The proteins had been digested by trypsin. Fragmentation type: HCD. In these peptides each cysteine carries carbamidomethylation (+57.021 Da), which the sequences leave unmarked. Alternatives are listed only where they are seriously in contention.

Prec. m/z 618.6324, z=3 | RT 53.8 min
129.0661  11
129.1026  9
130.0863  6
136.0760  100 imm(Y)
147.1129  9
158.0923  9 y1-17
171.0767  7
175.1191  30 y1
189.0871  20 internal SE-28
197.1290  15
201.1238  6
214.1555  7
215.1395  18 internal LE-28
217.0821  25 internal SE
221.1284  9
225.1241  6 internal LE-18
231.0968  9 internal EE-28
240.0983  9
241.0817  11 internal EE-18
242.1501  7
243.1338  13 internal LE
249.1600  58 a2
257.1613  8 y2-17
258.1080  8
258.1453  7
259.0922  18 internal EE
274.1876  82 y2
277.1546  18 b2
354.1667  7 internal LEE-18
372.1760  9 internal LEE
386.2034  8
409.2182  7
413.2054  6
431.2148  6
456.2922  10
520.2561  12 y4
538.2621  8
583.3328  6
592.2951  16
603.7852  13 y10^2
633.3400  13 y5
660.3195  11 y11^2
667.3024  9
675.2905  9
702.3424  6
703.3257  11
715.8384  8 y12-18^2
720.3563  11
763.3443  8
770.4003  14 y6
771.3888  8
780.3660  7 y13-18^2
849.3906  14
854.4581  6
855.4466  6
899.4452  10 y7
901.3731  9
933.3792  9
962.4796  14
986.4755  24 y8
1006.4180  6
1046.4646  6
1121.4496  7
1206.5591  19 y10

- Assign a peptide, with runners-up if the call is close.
  1) YLEEIGYSEHIMDVR, probability 0.99

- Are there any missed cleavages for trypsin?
  It has none.

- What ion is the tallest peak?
  You are looking at imm(Y) at m/z 136.0760, which corresponds to the immonium ion of tyrosine.

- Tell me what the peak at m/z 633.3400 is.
  m/z 633.3400 is y5: the last 5 residues (IMDVR), charge 1+.